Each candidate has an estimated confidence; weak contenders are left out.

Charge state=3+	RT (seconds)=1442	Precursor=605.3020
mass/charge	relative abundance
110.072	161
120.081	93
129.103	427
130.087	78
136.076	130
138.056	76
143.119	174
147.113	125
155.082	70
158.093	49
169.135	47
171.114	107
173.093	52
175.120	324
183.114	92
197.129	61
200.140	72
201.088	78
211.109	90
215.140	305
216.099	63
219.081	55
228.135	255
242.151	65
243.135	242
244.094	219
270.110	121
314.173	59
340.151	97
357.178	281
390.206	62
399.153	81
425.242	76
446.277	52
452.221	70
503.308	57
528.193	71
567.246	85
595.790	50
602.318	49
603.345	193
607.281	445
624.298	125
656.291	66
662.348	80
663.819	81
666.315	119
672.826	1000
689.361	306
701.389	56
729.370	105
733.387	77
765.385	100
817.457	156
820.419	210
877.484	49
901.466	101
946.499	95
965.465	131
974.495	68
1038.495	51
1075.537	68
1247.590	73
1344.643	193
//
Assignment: INELPGDEEKGEISQR, 0.99
Modifications: none
Chemical formula: C75H124N22O30
Monoisotopic mass: 1812.8854 Da
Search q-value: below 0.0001
Protein match: Lipoxygenase (CAMPLR22A2D_LOCUS5233, A0A7H4LPR1)
Residues: 444-459
Species: Triticum aestivum
Peak identities: 155.08 = int PG, 158.09 = y1-NH3+, 175.12 = y1+, 200.14 = a2+, 211.11 = b2-NH3+, 215.14 = int EL-CO, 216.10 = int SQ, 228.14 = b2+, 243.14 = int EL, 244.09 = int NE, 270.11 = int PGD, 340.15 = b3-NH3+, 357.18 = b3+, 399.15 = int PGDE, 528.19 = int PGDEE, 595.79 = y10++, 624.30 = y11++, 656.29 = int PGDEEK, 663.82 = y12-H2O++, 672.83 = y12++, 689.36 = y6+, 729.37 = y13++, 817.46 = y7+, 946.50 = y8+, 1075.54 = y9+, 1247.59 = y11+, 1344.64 = y12+

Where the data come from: Protease: trypsin. Fragment ions were generated by HCD.